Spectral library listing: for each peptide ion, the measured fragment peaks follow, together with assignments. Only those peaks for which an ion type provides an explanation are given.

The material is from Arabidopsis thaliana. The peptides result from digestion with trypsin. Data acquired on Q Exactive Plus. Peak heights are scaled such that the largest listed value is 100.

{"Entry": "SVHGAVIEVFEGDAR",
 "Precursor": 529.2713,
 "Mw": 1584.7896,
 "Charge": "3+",
 "mass": [120.081,246.156,694.315,793.416,547.246,551.293,418.204,452.225,664.378,175.119,892.490,110.072],
 "h": [100,94,77,72,63,60,56,32,29,22,16,15],
 "ion": ["imm. F","y2","y6","b8","y5","b6","y4","b5","b7","y1","b9","imm. H"]}
Reliability: high, 99%

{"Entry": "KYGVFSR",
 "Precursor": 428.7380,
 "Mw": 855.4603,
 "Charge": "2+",
 "mass": [84.081,72.081,565.308,728.371,175.119,136.075,120.081,262.151],
 "h": [100,87,38,34,21,15,12,8],
 "ion": ["imm. K-NH3","imm. V","y5","y6","y1","imm. Y","imm. F","y2"]}
Reliability: high, 99%

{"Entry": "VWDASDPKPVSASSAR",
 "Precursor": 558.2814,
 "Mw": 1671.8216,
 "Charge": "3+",
 "mass": [774.409,226.155,694.344,500.282,258.160,999.557,578.288,286.155,159.091,387.708,787.382,636.830,401.181,302.113,187.071,677.355,169.133,197.128,451.757,175.119,159.076,389.132,902.504,420.220,491.254],
 "h": [100,50,32,25,24,17,16,15,12,11,10,9,9,8,7,5,5,5,4,4,4,3,3,3,3],
 "ion": ["y8","internal PK","y14++","y10++","a2","y10","y6","b2","imm. W","y8++","y15++","y13++","b3","internal WD","internal DA","y7","internal PV-CO","internal PV","y9++","y1","internal AS","internal DASD","y9","y4","y5"]}
Reliability: high, 99%

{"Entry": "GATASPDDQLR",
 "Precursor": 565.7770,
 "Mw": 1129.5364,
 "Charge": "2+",
 "mass": [743.369,830.402,175.119,212.103,86.097,129.066,283.140,101.071,173.092,230.114,901.441,372.187,145.097,84.045,88.040,157.096,646.310,185.092],
 "h": [100,68,44,39,38,27,26,25,24,21,21,18,17,15,14,14,13,13],
 "ion": ["y6","y7","y1","b3-H2O","imm. L/I","b2","b4-H2O","a2","internal AT","b3","y8","y6++","internal AT-CO","imm. Q-NH3","imm. D","internal SP-CO","y5","internal SP"]}
Reliability: high, 99%

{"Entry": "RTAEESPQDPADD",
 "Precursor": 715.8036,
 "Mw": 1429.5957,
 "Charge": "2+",
 "mass": [1014.447,417.162,284.124,899.419,674.309,169.097,399.150,587.275,341.147,249.071,141.102,532.183,871.428,997.417,134.044],
 "h": [100,60,35,34,30,29,23,19,16,15,13,9,8,8,6],
 "ion": ["b9","y4","internal DPA","b8","b6","internal PA","y4-H2O","b5","internal PQD","y2","internal PA-CO","y5","a8","b9-NH3","y1"]}
Reliability: high, 99%